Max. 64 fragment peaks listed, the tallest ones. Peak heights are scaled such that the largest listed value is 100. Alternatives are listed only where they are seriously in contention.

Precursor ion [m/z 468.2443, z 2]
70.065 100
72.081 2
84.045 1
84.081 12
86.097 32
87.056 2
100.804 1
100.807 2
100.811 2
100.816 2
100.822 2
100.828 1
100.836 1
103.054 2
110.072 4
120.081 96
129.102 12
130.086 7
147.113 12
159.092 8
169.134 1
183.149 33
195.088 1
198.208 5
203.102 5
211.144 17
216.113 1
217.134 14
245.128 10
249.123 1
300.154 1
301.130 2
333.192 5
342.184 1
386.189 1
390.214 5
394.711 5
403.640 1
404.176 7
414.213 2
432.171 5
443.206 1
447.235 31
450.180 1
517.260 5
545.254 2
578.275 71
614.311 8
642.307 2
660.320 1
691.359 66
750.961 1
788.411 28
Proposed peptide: FPLMGGWK
How sure: 99%
Lower-ranked matches: none
Formula: C46H66N10O9S
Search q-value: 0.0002
Protein: Dolichyl-diphosphooligosaccharide--protein glycosyltransferase subunit 1 (A0A3Q0KK07)
Residues: 291-298
Protein's organism: Schistosoma mansoni
Observed mass: 934.474 Da
Order taken from the database: none
What each peak is: 70.065 Imm-P; 120.081 Imm-F; 578.275 y5; 691.359 y6; 183.149 internal PL-CO; 86.097 Imm-L/I; 447.235 y4; 788.411 y7; 211.144 internal PL; 217.134 a2; 84.081 Imm-K-NH3; 147.113 y1; 129.102 y1-H2O; 245.128 b2; 159.092 Imm-W; 130.086 y1-NH3; 394.711 y7^2; 432.171 internal MGGW; 333.192 y2; 390.214 y3; 301.130 internal GGW; 642.307 internal PLMGGW; 342.184 internal PLM

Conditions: The sample was sourced from Schistosoma mansoni. The enzyme used for digestion was trypsin.